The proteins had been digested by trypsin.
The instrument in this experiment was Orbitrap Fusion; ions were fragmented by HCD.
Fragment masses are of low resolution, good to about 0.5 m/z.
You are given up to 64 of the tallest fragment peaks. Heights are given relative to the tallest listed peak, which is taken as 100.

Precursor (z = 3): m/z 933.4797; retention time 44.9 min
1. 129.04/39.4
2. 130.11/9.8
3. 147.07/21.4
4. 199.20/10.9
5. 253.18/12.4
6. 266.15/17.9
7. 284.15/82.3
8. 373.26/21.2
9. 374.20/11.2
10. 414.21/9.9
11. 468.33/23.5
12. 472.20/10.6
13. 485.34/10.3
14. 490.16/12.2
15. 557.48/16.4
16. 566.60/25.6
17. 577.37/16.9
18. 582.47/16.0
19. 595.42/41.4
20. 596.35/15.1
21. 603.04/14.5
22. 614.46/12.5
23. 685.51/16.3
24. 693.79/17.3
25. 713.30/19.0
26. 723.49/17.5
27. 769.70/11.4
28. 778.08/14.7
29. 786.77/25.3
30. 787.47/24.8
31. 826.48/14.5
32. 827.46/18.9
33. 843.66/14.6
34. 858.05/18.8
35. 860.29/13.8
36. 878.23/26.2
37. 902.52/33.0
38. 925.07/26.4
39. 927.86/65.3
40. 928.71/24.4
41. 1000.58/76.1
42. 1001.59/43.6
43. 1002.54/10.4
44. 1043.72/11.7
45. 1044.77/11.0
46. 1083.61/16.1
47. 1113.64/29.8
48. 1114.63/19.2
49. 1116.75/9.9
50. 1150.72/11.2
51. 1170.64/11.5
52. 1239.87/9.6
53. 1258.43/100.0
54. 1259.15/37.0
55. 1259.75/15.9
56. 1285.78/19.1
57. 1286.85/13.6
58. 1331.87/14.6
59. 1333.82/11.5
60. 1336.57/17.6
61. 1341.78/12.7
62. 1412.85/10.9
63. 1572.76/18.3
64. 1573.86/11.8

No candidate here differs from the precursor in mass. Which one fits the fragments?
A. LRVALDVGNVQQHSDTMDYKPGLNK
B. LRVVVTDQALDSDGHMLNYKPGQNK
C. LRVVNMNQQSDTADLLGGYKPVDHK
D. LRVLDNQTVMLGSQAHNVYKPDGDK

Candidate C. Counting the matched b and y ions gives 2 for A, 7 for B, 27 for C and 5 for D.

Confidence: confident
Identified fragments: y1-18 129.04; y1 147.07; b2-17 253.18; y2-18 266.15; y2 284.15; b7^2 414.21; b4 468.33; y10^2 557.48; b5 582.47; y5 595.42; y5 isotope 596.35; b12^2 693.79; b6 713.30; y6 723.49; b14-18^2 or y21^3 778.08; b14^2 786.77; b7 827.46; b15^2 843.66; p-18^3 927.86; y9 1000.58; y9 isotope 1001.59; y19^2 1043.72; b9 1083.61; y10 1113.64; y10 isotope 1114.63; b10 1170.64; b23^2 1258.43; b11 1285.78; b11 isotope 1286.85; y12 1341.78; y13 1412.85; b14 1572.76; b14 isotope 1573.86